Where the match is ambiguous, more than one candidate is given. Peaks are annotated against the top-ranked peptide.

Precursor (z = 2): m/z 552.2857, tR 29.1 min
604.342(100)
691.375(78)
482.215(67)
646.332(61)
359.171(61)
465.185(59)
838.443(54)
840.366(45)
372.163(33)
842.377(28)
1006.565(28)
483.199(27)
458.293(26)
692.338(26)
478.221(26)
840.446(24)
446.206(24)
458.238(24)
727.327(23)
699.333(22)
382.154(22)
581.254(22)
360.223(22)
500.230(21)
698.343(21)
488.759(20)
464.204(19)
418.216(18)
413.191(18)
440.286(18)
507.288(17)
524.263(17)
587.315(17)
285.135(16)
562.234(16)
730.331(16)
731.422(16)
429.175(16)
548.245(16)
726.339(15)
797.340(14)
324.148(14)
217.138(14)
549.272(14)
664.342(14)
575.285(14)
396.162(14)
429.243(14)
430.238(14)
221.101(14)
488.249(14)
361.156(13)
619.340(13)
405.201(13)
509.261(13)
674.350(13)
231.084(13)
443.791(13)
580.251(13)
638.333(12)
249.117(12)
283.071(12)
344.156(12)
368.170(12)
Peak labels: 359.171 (internal PFN), 360.223 (y3+), 372.163 (internal HFS), 396.162 (b3-NH3+), 413.191 (b3+), 458.238 (internal PFNV), 482.215 (b4-H2O+), 483.199 (b4-NH3+), 488.249 (y8++), 507.288 (y4+), 580.251 (b5-NH3+), 587.315 (y5-NH3+), 604.342 (y5+), 674.350 (y6-NH3+), 691.375 (y6+), 726.339 (b6-H2O+), 838.443 (y7+), 840.366 (b7-H2O+)
Leading candidate: QHFSPFNVK 99%
Modified residues: none
Chemical formula: C52H74N14O13
Monoisotopic mass: 1102.5560 Da
Precursor mass error: +0.8 ppm
Explained intensity: 41%
Cleavages seen: 6 of 8
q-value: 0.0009
Residues the ladder does not order: N7-K9

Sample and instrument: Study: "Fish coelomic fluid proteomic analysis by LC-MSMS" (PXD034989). Protease used: trypsin. Run on timsTOF Pro.